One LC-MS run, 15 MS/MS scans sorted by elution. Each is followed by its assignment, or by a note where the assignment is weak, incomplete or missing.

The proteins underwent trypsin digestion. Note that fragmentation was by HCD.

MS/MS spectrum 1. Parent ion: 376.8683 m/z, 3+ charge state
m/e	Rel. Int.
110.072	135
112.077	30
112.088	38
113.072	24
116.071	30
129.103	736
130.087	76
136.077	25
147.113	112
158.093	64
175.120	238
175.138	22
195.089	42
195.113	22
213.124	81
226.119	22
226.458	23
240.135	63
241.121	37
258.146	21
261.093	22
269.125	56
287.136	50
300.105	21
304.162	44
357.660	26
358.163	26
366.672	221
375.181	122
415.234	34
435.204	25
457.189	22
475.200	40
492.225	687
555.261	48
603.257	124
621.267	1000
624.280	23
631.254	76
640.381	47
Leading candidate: no reliable match

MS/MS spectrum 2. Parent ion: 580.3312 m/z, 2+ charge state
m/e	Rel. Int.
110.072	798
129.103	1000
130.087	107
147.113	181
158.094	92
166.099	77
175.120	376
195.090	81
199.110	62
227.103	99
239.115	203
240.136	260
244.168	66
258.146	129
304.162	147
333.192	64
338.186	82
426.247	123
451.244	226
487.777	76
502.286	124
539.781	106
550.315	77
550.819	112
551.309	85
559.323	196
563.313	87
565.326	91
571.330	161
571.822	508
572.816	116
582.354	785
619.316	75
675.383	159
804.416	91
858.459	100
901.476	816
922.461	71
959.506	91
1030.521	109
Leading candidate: unassigned

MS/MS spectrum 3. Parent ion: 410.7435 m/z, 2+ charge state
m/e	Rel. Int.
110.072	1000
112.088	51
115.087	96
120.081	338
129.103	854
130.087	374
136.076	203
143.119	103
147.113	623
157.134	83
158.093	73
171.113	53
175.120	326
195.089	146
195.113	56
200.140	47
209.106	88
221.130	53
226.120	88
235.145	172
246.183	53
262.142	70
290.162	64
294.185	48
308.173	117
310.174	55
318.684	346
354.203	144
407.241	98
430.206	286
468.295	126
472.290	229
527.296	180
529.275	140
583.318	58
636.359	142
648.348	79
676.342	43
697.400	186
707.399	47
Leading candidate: IAHIPNR
Assignment confidence: doubtful
Runners-up: LASRAFR - doubtful
More than one peptide fits the precursor and some of the fragments.
Peaks accounted for for the first candidate: Imm-H = 110.072; Imm-R-NH3 = 112.088; a2 = 157.134; y1-NH3 = 158.093; y1 = 175.120; y5-NH3²⁺ = 310.174; y5²⁺ = 318.684; y6²⁺ = 354.203; y5 = 636.359; y6 = 707.399
Likely interfering peptide: HGLVKPQPTVR [z=3] - b2 = 195.089; b3 = 308.173; b4 = 407.241; y4 = 472.290; y6 = 697.400

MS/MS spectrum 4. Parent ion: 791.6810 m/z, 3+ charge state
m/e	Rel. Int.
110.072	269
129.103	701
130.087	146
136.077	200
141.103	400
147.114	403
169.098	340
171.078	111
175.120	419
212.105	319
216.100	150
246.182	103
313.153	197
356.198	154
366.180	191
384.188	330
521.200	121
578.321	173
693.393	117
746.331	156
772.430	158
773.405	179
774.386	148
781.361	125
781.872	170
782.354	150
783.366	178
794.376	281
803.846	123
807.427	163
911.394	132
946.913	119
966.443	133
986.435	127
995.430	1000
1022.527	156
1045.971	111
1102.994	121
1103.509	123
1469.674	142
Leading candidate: unknown

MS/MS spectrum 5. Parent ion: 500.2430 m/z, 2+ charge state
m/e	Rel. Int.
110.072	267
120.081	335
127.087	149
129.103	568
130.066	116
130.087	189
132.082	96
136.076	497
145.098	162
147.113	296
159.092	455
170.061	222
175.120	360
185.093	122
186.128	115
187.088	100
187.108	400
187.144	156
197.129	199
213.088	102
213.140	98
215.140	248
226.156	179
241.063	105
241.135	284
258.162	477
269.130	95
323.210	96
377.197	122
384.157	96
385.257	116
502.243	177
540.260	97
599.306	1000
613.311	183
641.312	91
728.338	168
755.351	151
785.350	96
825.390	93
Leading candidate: WVDPPKEE
Assignment confidence: tentative
Peaks accounted for: Imm-W = 159.092; a2 = 258.162; internal PPK = 323.210; y4 = 502.243; y5 = 599.306

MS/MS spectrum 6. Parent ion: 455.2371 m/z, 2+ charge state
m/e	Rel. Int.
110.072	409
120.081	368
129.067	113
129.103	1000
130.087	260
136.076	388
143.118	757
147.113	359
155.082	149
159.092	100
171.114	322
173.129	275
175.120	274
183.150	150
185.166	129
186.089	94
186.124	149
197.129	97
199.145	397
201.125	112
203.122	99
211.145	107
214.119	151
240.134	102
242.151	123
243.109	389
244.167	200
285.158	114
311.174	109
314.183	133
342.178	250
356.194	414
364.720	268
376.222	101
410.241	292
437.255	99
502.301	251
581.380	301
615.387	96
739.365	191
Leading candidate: GLTDFTQK
Assignment confidence: doubtful
Peaks accounted for: Imm-F = 120.081; y1-H2O = 129.103; y1-NH3 = 130.087; a2 = 143.118; y1 = 147.113; b2 = 171.114; a3 = 244.167; y3 = 376.222; y6 = 739.365

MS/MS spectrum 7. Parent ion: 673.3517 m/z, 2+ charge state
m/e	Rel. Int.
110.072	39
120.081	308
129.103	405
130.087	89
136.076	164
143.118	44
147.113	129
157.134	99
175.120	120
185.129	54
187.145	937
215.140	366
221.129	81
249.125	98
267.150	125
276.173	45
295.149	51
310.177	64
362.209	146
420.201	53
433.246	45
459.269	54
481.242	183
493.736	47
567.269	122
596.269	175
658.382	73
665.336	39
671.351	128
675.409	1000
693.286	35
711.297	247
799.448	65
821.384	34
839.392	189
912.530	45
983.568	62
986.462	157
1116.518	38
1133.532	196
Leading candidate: no peptide assigned
Several fragments fit a peptide of similar m/z: TIFFKDDGNYK [z=2] - y1 = 147.113; b2 = 215.140; y2 = 310.177; b3 = 362.209; y4 = 481.242; y5 = 596.269; y6 = 711.297; y7 = 839.392; y8 = 986.462; y9 = 1133.532

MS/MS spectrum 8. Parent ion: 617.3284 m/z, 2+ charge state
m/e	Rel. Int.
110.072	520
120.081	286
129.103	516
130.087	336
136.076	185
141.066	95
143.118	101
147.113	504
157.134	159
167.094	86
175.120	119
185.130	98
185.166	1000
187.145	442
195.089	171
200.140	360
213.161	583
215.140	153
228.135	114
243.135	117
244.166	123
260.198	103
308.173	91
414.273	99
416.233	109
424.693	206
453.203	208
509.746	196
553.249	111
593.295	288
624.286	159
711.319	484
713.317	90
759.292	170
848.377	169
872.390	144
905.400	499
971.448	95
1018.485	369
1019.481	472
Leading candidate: QQGSPFLSELK
Assignment confidence: doubtful
Peaks accounted for: Imm-F = 120.081; y1-H2O = 129.103; y1-NH3 = 130.087; y1 = 147.113; y2 = 260.198

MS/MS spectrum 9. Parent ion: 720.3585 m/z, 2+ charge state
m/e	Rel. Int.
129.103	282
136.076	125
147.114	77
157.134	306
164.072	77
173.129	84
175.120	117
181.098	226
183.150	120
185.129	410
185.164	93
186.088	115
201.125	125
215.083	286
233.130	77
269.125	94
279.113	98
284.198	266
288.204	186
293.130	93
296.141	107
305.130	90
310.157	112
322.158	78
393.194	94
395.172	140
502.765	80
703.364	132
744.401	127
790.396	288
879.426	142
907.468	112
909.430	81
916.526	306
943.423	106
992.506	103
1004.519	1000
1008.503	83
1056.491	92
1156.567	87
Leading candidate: GQFVVGYQPMASR
Assignment confidence: leaning
Peaks accounted for: Imm-Y = 136.076; y1 = 175.120; b2 = 186.088; y8 = 909.430; y9 = 1008.503

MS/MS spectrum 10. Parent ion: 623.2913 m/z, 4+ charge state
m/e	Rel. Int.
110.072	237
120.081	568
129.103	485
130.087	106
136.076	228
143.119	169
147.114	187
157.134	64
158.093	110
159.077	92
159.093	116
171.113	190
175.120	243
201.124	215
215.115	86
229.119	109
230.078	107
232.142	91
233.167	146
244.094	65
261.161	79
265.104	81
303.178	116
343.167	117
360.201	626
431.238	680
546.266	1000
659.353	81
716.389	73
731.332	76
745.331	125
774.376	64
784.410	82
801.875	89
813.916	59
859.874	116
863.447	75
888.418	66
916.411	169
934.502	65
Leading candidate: none found

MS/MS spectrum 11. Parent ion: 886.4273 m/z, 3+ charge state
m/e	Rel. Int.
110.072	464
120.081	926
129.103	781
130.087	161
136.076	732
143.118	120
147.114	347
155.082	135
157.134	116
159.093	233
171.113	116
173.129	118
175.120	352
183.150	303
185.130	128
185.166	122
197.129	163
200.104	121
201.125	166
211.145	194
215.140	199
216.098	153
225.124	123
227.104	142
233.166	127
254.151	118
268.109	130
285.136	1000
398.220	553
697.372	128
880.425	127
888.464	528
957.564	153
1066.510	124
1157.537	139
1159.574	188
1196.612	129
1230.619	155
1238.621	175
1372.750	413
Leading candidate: ARDVPEATAMDYVGGYALALDMTAR
Assignment confidence: tentative
Peaks accounted for: Imm-Y = 136.076; y1 = 175.120; precursor-H2O³⁺ = 880.425; b11 = 1157.537; y12 = 1238.621

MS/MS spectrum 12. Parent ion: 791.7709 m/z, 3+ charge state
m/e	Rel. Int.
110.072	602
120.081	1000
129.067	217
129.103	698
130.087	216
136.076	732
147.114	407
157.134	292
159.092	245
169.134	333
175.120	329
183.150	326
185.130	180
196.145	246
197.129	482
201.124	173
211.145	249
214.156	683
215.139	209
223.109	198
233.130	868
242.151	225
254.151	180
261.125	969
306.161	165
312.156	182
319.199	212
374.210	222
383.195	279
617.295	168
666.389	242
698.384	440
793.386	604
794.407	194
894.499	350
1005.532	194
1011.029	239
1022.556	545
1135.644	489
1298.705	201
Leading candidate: unassigned

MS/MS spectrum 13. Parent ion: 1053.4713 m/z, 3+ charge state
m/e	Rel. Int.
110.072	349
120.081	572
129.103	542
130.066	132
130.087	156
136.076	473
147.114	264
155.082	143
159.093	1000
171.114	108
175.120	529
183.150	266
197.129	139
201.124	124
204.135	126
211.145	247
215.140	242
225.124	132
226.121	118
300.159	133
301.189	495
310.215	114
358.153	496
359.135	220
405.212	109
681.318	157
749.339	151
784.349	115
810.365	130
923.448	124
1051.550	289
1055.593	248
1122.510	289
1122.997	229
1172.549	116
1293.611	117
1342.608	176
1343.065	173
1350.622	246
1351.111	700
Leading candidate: not identified

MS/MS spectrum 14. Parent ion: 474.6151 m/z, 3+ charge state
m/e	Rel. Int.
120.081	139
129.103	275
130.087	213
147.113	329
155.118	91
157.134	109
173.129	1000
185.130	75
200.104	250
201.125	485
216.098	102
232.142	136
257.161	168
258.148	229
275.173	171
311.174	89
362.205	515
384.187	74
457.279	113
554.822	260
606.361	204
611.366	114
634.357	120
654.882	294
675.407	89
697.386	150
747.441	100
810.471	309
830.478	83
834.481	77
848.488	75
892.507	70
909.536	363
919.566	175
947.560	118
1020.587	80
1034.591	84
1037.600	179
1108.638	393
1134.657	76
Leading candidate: none found

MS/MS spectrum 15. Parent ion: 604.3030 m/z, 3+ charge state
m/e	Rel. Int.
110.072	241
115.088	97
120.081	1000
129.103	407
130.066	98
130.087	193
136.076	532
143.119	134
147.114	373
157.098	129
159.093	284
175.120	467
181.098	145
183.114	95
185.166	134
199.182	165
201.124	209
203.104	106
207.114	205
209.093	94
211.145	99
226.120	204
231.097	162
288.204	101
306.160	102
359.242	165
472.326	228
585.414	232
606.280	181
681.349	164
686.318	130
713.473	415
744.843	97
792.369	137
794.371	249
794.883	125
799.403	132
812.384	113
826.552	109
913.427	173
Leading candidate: EPPQSFLVTMEEYIK
Assignment confidence: fairly confident
Monoisotopic mass: 1809.8859 Da
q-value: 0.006
Peaks accounted for: Imm-F = 120.081; y1-H2O = 129.103; y1-NH3 = 130.087; Imm-Y = 136.076; y1 = 147.114; b2-H2O = 209.093; y5 = 681.349; b6 = 686.318; b7 = 799.403; y6 = 812.384